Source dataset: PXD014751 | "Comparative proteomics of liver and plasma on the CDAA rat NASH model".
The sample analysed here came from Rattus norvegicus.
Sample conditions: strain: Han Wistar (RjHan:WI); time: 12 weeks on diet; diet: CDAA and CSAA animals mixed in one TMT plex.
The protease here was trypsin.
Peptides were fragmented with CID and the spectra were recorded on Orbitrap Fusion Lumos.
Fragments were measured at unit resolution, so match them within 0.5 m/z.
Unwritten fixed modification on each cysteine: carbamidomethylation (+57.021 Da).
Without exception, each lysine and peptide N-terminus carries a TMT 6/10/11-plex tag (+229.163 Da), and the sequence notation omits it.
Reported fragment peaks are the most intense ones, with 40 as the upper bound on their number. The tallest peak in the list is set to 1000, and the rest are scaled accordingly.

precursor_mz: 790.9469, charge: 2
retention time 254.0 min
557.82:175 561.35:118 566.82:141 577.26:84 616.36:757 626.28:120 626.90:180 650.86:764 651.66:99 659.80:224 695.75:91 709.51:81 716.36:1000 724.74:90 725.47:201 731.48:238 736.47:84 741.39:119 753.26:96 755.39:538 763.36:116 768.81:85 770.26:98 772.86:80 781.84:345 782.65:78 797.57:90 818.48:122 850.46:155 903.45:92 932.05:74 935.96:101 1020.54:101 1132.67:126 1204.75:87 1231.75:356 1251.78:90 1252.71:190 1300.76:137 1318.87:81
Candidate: FALGLSGGSLVSML 99%
Modified residues: only the fixed ones
Elemental formula: C69[13C]4H122N15[15N]O20S
Calculated monoisotopic mass: 1579.8847 Da
Precursor error: -3.4 ppm
Bond coverage: 7 of 13
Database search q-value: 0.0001
Precursor neutral mass: 1579.879 Da
Specificity: one end was not made by the enzyme
Stretches of unproven order: A2-L3, G4-L5, G7-L10, M13-L14
Marked peaks: y8 = 763.36; y9 +S = 850.46; y11 +GL = 1020.54; y13 +AL = 1204.75; b3 +FAL = 561.35; b5 +GL = 731.48; b6 +S = 818.48; b10 = 1132.67; b11 +V = 1231.75; b12 +S = 1318.87; b12-H2O = 1300.76; parent-H2O 2+ = 781.84